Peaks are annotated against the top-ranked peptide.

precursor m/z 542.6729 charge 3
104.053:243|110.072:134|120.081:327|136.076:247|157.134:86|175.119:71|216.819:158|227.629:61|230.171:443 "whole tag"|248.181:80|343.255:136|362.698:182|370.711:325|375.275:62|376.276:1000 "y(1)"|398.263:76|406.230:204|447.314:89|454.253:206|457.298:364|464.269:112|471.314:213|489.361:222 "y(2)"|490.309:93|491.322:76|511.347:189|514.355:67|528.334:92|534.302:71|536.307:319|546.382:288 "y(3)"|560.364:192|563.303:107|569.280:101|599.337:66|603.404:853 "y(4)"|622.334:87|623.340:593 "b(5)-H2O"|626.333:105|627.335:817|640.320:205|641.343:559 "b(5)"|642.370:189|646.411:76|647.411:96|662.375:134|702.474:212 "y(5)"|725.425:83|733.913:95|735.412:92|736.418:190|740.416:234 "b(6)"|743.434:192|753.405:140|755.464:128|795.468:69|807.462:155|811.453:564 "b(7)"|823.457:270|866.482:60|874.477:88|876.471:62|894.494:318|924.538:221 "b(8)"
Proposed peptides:
  [TMT6plex]-GPGAEVALVGGLK[TMT6plex] (prob. 99%)
Modifications: a TMT 6/10/11-plex tag on the N-terminus and a TMT 6/10/11-plex tag on K13
Theoretical neutral mass: 1624.9918 Da
Precursor error: +3.1 ppm
Intensity explained: 38%
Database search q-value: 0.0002
Protein: Angel homolog 2 (Angel2, F1LT13)
Residues: 493-505
Protein's organism: Rattus norvegicus
Order not fixed by the main ion series: G1-E5

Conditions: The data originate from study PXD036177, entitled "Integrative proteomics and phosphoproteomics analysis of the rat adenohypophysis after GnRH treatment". Sample species: Rattus norvegicus. Experimental condition: material: adenohypophysis; multiplexed conditions: negative control and GnRH (gonadorelin) treated. Protease used: trypsin. The instrument was Q Exactive HF, and the fragmentation method was HCD.